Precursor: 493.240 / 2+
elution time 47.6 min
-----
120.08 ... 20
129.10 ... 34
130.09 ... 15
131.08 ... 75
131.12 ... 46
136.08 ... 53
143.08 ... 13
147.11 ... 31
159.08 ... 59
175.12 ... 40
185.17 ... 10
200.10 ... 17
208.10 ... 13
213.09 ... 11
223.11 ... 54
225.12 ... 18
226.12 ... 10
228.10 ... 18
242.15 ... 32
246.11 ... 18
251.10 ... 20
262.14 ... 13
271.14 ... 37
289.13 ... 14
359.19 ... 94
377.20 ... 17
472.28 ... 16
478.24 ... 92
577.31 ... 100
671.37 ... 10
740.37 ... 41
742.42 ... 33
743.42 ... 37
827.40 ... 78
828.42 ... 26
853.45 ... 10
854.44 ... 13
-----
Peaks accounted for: 175.12 [y1], 377.20 [y3], 478.24 [y4], 577.31 [y5], 740.37 [y6], 827.40 [y7], 159.08 [b2], 246.11 [b3], 289.13 [y2-NH3], 228.10 [b3-H2O], 131.08 [a2], 223.11 [SY-CO internal], 251.10 [SY internal], 136.08 [Y immonium]
Match: SASYVTAMR (almost certain, 99%)
Elemental formula: C41H68N12O14S
Theoretical neutral mass: 984.4699 Da
Explained intensity: 55%
Cleavages seen: 6 of 8
Order not fixed by the main ion series: S1-A2, A7-M8

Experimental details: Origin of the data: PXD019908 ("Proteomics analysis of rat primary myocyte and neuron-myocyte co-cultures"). Origin (species): Rattus norvegicus. The study asks how sympathetic neurons affect cardiomyocyte network dynamics and conduction, using neonatal rat cardiomyocyte monocultures and sympathetic stellate neuron–cardiomyocyte co-cultures. Label-free proteomics compared co-cultures with myocyte monocultures. Only the co-culture runs are in this set. Experimental condition: material: neonatal cardiomyocyte and sympathetic neuron co-culture cells; treatment: co-culture with sympathetic stellate neurons. Cleavage enzyme: trypsin. Tandem mass spectra were obtained on Q Exactive.